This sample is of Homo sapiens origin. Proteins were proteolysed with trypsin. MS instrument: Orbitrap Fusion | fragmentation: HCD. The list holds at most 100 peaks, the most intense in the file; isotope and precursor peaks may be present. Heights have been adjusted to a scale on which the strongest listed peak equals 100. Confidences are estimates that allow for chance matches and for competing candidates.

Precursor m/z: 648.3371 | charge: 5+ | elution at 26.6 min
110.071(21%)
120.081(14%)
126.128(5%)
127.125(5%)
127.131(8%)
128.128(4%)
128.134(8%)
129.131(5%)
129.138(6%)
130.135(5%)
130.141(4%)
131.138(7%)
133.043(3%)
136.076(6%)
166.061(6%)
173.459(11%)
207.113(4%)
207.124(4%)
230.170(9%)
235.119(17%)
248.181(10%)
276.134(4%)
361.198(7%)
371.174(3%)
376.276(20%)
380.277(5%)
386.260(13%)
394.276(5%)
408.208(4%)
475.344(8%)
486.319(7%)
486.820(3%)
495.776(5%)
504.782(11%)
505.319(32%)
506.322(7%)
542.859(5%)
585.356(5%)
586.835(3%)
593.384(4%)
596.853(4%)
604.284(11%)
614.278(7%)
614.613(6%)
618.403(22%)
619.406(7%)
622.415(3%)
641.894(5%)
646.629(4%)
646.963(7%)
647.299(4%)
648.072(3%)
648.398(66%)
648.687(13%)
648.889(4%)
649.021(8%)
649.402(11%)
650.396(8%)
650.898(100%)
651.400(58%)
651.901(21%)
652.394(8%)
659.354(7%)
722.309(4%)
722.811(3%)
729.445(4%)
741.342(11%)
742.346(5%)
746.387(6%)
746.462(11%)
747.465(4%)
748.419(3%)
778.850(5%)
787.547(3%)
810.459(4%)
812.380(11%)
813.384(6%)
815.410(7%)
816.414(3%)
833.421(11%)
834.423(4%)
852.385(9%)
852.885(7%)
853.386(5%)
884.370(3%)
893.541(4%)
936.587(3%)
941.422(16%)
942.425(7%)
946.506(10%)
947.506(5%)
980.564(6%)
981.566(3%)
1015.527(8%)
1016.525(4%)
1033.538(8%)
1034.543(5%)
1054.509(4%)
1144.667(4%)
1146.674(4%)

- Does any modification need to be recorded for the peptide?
  Yes, namely a TMT 6/10/11-plex tag on the N-terminus, a TMT 6/10/11-plex tag on K2 and carbamidomethylation on C15.

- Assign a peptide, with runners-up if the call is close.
  (+229.16)-SK(+229.16)IPSITDPHFIDNC(+57.02)IEAHNEWR
How sure: high
Alternatives: -

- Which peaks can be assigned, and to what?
  110.071 -> immonium H; 120.081 -> immonium F; 126.128 -> reporter; 127.125 -> reporter; 127.131 -> reporter; 128.128 -> reporter; 128.134 -> reporter; 129.131 -> reporter; 129.138 -> reporter; 130.135 -> reporter; 130.141 -> reporter; 131.138 -> reporter; 133.043 -> immonium C(cam); 207.124 -> internal PH-CO; 230.170 -> intact tag; 235.119 -> internal PH; 361.198 -> y2; 371.174 -> y5^2; 394.276 -> b3^2; 486.319 -> b5^2; 486.820 -> b5^2 isotope; 542.859 -> b6^2; 593.384 -> b7^2; 604.284 -> y4; 614.278 -> y14^3; 614.613 -> y14^3 isotope; 641.894 -> b8-H2O^2; 646.629 -> y15^3; 646.963 -> y15^3 isotope; 647.299 -> y15^3 2nd isotope; 650.898 -> b8^2; 651.400 -> b8^2 isotope; 651.901 -> b8^2 2nd isotope; 722.309 -> y11^2; 722.811 -> y11^2 isotope; 741.342 -> y5; 742.346 -> y5 isotope; 778.850 -> y12^2; 787.547 -> b3; 812.380 -> y6; 813.384 -> y6 isotope; 852.385 -> y13^2; 852.885 -> y13^2 isotope; 853.386 -> y13^2 2nd isotope; 941.422 -> y7; 942.425 -> y7 isotope; 1054.509 -> y8

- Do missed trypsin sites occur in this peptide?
  1 (after K2).